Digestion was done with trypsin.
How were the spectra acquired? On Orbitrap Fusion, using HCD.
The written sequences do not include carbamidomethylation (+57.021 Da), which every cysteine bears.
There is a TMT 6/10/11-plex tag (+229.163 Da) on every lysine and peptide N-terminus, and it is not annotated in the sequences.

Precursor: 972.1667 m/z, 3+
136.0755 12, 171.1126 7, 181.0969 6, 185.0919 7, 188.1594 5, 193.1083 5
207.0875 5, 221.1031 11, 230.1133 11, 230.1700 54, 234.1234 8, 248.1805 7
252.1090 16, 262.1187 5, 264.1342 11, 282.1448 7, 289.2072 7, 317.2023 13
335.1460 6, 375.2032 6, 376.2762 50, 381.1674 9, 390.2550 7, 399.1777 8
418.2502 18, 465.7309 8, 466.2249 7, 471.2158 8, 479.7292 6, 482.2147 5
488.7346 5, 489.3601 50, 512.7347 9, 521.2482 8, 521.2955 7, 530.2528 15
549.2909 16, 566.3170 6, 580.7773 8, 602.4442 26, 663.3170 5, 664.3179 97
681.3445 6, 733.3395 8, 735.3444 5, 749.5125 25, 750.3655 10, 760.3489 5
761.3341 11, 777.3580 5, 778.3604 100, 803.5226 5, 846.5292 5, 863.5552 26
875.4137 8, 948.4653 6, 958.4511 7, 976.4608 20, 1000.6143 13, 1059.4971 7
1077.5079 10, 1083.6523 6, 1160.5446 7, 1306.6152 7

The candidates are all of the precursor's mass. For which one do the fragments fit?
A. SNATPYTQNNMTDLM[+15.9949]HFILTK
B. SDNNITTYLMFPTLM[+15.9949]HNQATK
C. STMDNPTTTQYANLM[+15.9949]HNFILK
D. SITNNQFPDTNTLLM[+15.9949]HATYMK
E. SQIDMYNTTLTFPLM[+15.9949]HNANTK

The answer is C. Number of matched b and y ions: 2 for A, 2 for B, 15 for C, 2 for D and 2 for E.

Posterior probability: 0.99
Fragment assignments:
376.2762  y1
489.3601  y2
602.4442  y3
749.5125  y4
863.5552  y5
1000.6143  y6
317.2023  b1
418.2502  b2
549.2909  b3
664.3179  b4
778.3604  b5
875.4137  b6
976.4608  b7
1077.5079  b8
1306.6152  b10
846.5292  y5-NH3
1083.6523  y7-CH4SO
760.3489  b5-H2O
761.3341  b5-NH3
958.4511  b7-H2O
1059.4971  b8-H2O
1160.5446  b9-H2O
289.2072  a1
390.2550  a2
521.2955  a3
750.3655  a5
948.4653  a7
230.1133  internal-TQ
234.1234  internal-NF-CO
252.1090  internal-HN
262.1187  internal-NF
375.2032  internal-NFI
399.1777  internal-HNF
136.0755  imm Y
230.1700  whole tag